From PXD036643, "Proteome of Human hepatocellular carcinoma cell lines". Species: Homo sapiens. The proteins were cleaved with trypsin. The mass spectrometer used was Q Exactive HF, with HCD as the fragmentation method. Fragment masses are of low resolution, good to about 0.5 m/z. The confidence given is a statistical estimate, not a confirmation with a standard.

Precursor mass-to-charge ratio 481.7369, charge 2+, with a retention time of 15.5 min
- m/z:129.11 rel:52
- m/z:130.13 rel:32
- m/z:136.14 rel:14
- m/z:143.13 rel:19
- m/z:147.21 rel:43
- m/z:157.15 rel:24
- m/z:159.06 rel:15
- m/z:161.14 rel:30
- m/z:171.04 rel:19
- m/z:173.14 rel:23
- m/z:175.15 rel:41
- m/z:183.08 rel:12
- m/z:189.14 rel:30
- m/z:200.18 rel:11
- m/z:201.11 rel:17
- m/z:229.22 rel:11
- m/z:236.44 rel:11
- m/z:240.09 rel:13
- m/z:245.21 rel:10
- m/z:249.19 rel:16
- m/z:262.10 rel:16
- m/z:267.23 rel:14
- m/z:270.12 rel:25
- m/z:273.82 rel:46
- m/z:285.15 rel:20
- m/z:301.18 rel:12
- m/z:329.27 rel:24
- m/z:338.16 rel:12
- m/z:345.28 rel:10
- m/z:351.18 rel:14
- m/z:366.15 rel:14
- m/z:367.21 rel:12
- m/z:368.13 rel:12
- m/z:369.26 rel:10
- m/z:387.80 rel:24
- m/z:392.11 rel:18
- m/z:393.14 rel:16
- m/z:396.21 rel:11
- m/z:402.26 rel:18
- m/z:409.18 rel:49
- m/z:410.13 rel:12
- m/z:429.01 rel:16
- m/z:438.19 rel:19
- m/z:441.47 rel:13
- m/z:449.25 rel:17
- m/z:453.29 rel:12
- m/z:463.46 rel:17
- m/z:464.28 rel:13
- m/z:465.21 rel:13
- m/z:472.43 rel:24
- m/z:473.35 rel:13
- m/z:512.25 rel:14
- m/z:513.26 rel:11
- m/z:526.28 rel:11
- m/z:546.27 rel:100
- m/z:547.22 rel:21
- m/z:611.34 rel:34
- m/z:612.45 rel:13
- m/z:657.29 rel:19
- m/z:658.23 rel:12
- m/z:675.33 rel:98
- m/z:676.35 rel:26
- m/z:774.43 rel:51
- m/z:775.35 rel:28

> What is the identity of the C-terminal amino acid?
R = arginine.

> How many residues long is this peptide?
Its length is 8 residues.

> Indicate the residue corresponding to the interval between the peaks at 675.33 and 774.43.
Observed 99.10, residue mass 99.07, matched to valine (V).

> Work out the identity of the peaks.
175.15 -> y1, 262.10 -> y2, 409.18 -> y3, 546.27 -> y4, 273.82 -> y4++, 675.33 -> y5, 338.16 -> y5++, 774.43 -> y6, 387.80 -> y6++, 438.19 -> y7++, 189.14 -> b2, 157.15 -> y1-H2O, 657.29 -> y5-H2O, 171.04 -> b2-H2O, 270.12 -> b3-H2O, 161.14 -> a2, 410.13 -> y3 iso1, 547.22 -> y4 iso1, 676.35 -> y5 iso1, 775.35 -> y6 iso1

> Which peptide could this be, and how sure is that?
#1 STVEHFSR [99%]

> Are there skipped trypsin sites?
No site was missed.